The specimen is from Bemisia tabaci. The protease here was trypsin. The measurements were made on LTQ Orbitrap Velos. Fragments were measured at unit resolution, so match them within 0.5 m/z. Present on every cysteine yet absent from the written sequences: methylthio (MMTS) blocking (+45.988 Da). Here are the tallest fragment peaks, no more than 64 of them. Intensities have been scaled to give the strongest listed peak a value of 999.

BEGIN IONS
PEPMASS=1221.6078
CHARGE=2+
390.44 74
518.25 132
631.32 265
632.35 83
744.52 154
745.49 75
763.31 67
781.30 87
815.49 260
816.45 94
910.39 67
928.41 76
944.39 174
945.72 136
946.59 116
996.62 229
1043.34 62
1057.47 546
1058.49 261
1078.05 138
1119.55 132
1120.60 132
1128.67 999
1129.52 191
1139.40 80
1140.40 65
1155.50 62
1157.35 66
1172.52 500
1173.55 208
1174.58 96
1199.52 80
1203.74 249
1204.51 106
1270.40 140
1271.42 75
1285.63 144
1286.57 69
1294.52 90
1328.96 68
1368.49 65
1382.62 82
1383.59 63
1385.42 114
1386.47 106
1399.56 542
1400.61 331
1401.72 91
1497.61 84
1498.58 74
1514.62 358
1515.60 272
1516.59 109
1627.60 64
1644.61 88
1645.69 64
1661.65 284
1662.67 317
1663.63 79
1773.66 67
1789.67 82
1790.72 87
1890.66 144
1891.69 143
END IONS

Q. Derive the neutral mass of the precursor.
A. By the relation M = (m/z − 1.00728) × 2, M is 2441.201 Da.

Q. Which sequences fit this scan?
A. ADTYTTQFDNIDLEAILKNEK
Chance of being right: 99%

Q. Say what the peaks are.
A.
518.25 → y4
631.32 → y5
632.35 → y5 M+1
744.52 → y6
745.49 → y6 M+1
763.31 → b7-H2O
781.30 → b7
815.49 → y7
816.45 → y7 M+1
910.39 → b8-H2O
928.41 → b8
944.39 → y8
945.72 → y16++
996.62 → y17++
1043.34 → b9
1057.47 → y9
1058.49 → y9 M+1
1078.05 → y18++
1119.55 → y19-H2O++
1128.67 → y19++
1139.40 → b10-H2O
1155.50 → y10-NH3
1157.35 → b10
1172.52 → y10
1173.55 → y10 M+1
1270.40 → b11
1271.42 → b11 M+1
1285.63 → y11
1286.57 → y11 M+1
1368.49 → b12-NH3
1382.62 → y12-NH3
1383.59 → y12-NH3 M+1
1385.42 → b12
1386.47 → b12 M+1
1399.56 → y12
1400.61 → y12 M+1
1497.61 → y13-NH3
1514.62 → y13
1515.60 → y13 M+1
1627.60 → b14
1644.61 → y14-NH3
1645.69 → y14-NH3 M+1
1661.65 → y14
1662.67 → y14 M+1
1789.67 → y15
1790.72 → y15 M+1
1890.66 → y16
1891.69 → y16 M+1

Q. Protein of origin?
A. Chemosensory protein (I2BJ81), residues 20 to 40; number of other genes with the same peptide: 9.

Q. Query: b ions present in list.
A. b7, b8, b9, b10, b11, b12 and b14.

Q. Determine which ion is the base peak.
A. m/z 1128.67 is due to y19++, that is, the last 19 residues (TYTTQFDNIDLEAILKNEK), charge 2+.